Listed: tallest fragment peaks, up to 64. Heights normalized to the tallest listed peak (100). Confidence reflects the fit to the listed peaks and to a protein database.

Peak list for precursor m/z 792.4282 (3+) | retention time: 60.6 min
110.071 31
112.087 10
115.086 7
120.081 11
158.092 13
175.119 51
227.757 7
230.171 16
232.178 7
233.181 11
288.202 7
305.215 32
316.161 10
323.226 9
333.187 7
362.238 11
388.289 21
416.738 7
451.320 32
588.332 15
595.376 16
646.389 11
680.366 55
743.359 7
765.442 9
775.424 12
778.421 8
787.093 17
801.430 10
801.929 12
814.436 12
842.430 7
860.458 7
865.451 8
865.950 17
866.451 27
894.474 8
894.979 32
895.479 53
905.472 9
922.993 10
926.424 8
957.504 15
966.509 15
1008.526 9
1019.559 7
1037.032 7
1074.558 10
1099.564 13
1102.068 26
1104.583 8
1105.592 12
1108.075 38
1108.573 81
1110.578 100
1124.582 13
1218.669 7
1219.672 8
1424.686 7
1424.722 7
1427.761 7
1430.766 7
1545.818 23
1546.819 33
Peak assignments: 175.119 [y1], 305.215 [whole tag], 588.332 [b3], 158.092 [y1-NH3], 814.436 [b5-NH3], 775.424 [y7], 362.238 [b1], 646.389 [y6], 112.087 [imm R-NH3], 316.161 [y3-NH3], 1104.583 [y10], 894.474 [y16^2], 865.451 [b13^2], 333.187 [y3]
Candidate: (+304.21)-GPESRPTELSLEELSISAR 0.90
Modified residues: a TMTpro tag on the N-terminus
Chemical formula: C95[13C]7H172N26[15N]2O36
Calculated monoisotopic mass: 2374.2665 Da
Precursor mass error: -1.6 ppm
Intensity explained: 19%
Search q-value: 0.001
Source protein: Calcineurin-binding protein cabin-1 (CABIN1, Q9Y6J0)
Protein positions: 1789-1807
Taxon: Homo sapiens
Observed mass: 2374.263 Da

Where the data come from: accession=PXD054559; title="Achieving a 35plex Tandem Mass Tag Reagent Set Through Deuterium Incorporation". The sample was prepared from Homo sapiens. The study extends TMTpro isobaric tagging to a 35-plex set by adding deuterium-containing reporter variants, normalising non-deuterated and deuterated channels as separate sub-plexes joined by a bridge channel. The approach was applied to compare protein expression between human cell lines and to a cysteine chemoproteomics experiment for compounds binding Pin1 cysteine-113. The sample: material: cells. Proteins were cut into peptides with trypsin. Precursor fragmentation: HCD.